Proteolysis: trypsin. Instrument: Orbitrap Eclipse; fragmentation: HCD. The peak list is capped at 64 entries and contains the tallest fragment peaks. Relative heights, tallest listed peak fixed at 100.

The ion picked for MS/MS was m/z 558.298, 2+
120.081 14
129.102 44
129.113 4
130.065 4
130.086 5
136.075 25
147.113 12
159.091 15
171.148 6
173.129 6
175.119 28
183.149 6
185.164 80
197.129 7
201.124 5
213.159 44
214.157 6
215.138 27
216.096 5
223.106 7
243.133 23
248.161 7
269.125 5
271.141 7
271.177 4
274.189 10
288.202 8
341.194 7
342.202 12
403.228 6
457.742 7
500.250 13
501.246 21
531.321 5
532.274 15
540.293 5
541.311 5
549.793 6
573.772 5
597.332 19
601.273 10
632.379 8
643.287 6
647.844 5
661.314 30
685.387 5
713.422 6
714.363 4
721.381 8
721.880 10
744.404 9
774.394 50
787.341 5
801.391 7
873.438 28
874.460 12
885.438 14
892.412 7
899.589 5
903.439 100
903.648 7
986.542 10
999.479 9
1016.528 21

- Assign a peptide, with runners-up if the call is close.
  VLELEEEVR
Chance of being right: 99%

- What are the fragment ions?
  y(7) (903.439), a(2) (185.164), y(6) (774.394), b(2) (213.159), y(5) (661.314), y(1) (175.119), int. LE-CO (215.138), int. LE (243.133), y(8) (1016.528), y(4) (532.274), y(7)-H2O (885.438), y(8)-NH3++ (500.250), b(3) (342.202), y(2) (274.189), y(8)-NH3 (999.479), y(3) (403.228), p-NH3++ (549.793), imm. R (129.113)

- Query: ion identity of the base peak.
  The ion y(7) gives the peak at m/z 903.439; it corresponds to the last 7 residues (ELEEEVR), charge 1+.

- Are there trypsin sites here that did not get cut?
  It has none.

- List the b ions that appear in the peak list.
  b2 and b3.